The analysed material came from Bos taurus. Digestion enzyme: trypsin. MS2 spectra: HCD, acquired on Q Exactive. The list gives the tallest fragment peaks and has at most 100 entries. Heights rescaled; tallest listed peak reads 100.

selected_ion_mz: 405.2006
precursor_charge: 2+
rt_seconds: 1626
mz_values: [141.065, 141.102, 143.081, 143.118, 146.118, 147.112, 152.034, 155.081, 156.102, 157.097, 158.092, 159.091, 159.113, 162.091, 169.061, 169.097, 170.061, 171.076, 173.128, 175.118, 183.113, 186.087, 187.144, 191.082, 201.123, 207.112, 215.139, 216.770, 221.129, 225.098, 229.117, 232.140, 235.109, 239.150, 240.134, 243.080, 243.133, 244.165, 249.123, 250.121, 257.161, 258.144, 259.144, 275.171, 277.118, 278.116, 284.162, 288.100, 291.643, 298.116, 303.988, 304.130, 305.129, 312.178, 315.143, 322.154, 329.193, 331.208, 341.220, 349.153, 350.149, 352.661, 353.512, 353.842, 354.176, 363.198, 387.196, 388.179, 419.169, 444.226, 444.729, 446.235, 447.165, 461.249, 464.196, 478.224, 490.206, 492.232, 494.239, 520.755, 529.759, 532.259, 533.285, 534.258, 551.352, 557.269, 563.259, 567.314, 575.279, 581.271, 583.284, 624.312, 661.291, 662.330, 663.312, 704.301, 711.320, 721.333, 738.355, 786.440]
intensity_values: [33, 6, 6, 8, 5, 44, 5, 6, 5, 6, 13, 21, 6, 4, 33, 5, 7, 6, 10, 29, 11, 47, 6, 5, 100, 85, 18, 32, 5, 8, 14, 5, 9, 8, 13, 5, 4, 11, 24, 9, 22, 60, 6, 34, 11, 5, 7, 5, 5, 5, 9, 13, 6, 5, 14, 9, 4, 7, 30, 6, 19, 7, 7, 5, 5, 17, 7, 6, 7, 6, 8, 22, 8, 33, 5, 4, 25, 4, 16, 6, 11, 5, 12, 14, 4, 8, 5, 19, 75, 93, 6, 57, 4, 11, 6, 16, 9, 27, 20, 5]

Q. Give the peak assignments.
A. 624.312 = y(5); 186.087 = b(2); 169.061 = b(2)-NH3; 461.249 = y(4); 175.118 = y(1); 721.333 = y(6)-NH3; 738.355 = y(6); 158.092 = a(2); 349.153 = b(3); 444.226 = y(4)-NH3; 232.140 = y(2)

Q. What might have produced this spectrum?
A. ANYQTGR
Confidence in the match: very strong, 98%

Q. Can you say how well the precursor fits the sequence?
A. Referenced to the computed m/z of 405.1987, the error is +4.8 ppm.

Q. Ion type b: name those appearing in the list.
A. b2 and b3.

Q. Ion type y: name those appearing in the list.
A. y1, y2, y4, y5 and y6.